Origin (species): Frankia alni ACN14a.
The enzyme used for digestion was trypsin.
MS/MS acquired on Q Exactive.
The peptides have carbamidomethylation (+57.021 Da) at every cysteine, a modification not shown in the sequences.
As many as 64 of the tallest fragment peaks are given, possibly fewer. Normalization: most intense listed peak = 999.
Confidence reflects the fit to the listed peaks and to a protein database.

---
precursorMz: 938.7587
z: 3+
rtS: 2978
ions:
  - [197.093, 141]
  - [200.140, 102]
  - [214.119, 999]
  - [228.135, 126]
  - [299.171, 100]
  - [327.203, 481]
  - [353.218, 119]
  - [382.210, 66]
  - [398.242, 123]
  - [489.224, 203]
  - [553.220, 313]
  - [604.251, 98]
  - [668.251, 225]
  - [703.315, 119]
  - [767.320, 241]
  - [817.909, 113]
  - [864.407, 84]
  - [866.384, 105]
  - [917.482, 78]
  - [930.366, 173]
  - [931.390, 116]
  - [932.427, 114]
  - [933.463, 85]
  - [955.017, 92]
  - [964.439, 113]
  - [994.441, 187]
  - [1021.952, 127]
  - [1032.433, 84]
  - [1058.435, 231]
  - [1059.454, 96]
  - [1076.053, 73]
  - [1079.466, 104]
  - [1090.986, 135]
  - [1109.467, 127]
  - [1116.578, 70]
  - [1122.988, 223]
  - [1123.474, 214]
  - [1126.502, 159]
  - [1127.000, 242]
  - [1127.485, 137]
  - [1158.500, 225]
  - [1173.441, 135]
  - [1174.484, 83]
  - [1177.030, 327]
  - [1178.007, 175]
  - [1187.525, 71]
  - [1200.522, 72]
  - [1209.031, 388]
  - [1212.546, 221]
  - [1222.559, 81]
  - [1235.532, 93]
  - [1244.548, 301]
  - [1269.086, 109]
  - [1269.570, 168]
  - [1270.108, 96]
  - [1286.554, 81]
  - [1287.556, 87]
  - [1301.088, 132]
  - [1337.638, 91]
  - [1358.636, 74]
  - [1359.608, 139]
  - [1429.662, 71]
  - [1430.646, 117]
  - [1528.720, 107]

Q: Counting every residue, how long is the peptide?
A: The peptide is 25 residues long.

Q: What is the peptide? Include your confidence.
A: VNLATASDDAERDAVLDQYVDAM(ox)CR (prob. 99%)

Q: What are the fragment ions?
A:
ion	m/z
y_4	553.22
y_5 +D	668.25
y_6 +V	767.32
y_8 +QY	1058.44
y_10 +LD	1286.55
y_14(2+)	864.41
y_16(2+) +AE	964.44
y_17(2+) +D	1021.95
y_18(2+) +D	1079.47
y_19(2+) +S	1122.99
y_20(2+) +A	1158.50
y_21(2+) +T	1209.03
y_22(2+) +A	1244.55
y_23(2+) +L	1301.09
b_2 +VN	214.12
b_3 +L	327.20
b_4 +A	398.24
b_13	1358.64
b_14 +A	1429.66
b_15 +V	1528.72
y_4-CH4SO	489.22
y_5-CH4SO	604.25
y_7-CH4SO	866.38
y_8-CH4SO	994.44
y_9-CH4SO	1109.47
y_10-CH4SO	1222.56
y_19-CH4SO(2+)	1090.99
y_20-CH4SO(2+)	1126.50
y_21-CH4SO(2+)	1177.03
y_21-NH3(2+)	1200.52
y_22-CH4SO(2+)	1212.55
y_22-H2O(2+)	1235.53
y_23-CH4SO(2+)	1269.09
b_2-NH3	197.09
int(NL-CO)	200.14
int(NL)	228.14
int(NLA)	299.17
y_20-CH4SO(2+)+i	1127.00
y_10+i	1287.56